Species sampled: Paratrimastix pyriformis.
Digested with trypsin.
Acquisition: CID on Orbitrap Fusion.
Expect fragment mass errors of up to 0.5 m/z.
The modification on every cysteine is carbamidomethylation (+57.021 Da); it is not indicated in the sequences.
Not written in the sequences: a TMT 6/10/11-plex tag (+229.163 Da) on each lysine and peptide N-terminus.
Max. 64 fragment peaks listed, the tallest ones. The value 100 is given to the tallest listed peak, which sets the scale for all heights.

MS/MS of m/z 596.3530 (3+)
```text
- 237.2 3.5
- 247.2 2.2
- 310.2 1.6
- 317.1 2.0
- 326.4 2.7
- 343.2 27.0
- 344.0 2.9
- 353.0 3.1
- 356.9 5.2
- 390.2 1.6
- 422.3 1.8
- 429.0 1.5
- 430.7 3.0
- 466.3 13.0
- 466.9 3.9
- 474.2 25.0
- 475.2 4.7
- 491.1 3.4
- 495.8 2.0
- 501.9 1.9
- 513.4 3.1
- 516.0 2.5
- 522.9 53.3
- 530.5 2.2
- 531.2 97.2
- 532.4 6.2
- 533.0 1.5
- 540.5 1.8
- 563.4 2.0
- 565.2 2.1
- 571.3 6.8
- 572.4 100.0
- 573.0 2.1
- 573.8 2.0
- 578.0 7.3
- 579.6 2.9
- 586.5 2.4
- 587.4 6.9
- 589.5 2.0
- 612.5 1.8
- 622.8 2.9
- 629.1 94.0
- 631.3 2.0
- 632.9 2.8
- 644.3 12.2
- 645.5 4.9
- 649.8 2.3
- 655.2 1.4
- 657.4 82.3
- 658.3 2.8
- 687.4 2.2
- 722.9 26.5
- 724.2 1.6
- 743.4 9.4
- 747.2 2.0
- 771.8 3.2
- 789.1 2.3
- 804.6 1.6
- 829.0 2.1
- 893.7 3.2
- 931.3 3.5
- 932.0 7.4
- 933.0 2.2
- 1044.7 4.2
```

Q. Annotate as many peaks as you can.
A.
343.2 y3
474.2 y4
531.2 y5
644.3 y6
743.4 y7
466.3 b7^2+
1044.7 b8
522.9 b8^2+
572.4 b9^2+
629.1 b10^2+
657.4 b11^2+
722.9 b12^2+
475.2 y4 isotope
532.4 y5 isotope
645.5 y6 isotope

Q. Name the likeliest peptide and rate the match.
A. AFLADLALVLGMPAR, probability 99%

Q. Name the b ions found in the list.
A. b7, b8, b9, b10, b11 and b12.

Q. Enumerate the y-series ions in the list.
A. y3, y4, y5, y6 and y7.